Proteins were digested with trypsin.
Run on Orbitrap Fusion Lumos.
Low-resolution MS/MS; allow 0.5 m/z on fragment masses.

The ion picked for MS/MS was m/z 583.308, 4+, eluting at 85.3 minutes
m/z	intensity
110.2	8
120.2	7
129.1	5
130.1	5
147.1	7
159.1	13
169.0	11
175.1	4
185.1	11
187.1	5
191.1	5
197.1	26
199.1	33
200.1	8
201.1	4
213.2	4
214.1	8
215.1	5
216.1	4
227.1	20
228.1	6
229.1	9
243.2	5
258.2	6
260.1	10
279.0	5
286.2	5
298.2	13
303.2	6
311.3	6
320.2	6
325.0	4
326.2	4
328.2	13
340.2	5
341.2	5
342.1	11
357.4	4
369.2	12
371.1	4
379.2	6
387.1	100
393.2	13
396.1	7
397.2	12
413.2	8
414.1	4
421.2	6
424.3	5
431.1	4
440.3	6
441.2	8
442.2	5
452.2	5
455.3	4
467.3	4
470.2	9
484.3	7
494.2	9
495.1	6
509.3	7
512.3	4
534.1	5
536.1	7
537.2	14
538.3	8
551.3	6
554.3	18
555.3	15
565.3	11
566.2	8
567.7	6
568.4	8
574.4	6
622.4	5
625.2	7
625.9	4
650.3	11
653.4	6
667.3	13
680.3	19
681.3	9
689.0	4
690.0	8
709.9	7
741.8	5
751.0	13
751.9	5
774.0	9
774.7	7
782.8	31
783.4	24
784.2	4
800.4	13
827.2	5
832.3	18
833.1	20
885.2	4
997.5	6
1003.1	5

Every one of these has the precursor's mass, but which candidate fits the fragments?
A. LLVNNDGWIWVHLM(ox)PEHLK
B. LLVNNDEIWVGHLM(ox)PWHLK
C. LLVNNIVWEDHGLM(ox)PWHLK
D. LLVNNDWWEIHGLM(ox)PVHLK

C
Series b and y, matched ions: 13 for A, 15 for B, 22 for C and 12 for D.

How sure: 99%
Peak labels: 199.1 [a2]; 782.8 [y12++]; 227.1 [b2]; 680.3 [y5]; 554.3 [b5]; 832.3 [y13++]; 537.2 [b5-NH3]; 298.2 [a3]; 667.3 [b6 or b11++]; 159.1 [W immonium]; 397.2 [y3]; 565.3 [y4-H2O]; 650.3 [b6-NH3]; 260.1 [y2]; 681.3 [y5 isotope]; 774.0 [y12-H2O++]; 110.2 [H immonium]; 147.1 [y1]; 440.3 [b4]; 997.5 [y8]; 129.1 [y1-H2O]; 243.2 [y2-NH3]; 326.2 [b3]